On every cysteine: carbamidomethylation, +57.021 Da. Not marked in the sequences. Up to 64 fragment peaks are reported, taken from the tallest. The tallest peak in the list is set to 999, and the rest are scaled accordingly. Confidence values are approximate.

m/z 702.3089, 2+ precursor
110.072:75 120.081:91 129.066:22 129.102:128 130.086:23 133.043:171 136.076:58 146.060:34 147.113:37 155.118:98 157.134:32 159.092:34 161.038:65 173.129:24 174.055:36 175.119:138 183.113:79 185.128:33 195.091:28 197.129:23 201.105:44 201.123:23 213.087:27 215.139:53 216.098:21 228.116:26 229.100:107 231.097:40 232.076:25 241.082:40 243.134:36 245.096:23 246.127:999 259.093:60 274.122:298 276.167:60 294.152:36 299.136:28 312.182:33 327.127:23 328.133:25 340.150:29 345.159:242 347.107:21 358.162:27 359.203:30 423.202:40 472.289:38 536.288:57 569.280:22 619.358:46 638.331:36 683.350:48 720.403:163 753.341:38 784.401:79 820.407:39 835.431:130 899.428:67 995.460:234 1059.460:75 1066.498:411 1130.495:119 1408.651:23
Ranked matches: {"CLACDTFLM(+15.99)TR": "99%"}
Elemental formula: C57H94N16O19S3 | Intensity explained: 69% | Measured neutral mass: 1402.603 Da | Peptide ends: one end was not made by the enzyme | Stretches of unproven order: C1-L2
Peak identities:
y1 175.119
y2 276.167
y3 423.202
y4 536.288
y5 683.350
y6 784.401
y7 899.428
y8 1059.460
y9 1130.495
b2 274.122
b3 345.159
y3-CH4SO 359.203
y4-CH4SO 472.289
y5-CH4SO 619.358
y6-CH4SO 720.403
y7-CH4SO 835.431
y8-CH4SO 995.460
y9-CH4SO 1066.498
a1 133.043
a2 246.127
internal-LA-CO 157.134
internal-LA 185.128
internal-AC 232.076
F immonium 120.081

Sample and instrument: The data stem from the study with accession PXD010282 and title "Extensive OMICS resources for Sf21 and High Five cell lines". The study covers Spodoptera frugiperda and Trichoplusia ni. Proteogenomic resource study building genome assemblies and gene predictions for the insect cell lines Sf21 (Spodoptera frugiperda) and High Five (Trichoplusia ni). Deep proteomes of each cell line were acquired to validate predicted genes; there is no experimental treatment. Sample conditions: strain: Sf21; material: cells; extract: tryptic peptides, high pH reversed-phase prefractionated; method: MaxQuant Andromeda peak list, HCD FTMS. Cleavage enzyme: trypsin. The peak lists were processed by MaxQuant, which moves fragments of known charge to their 1+ m/z.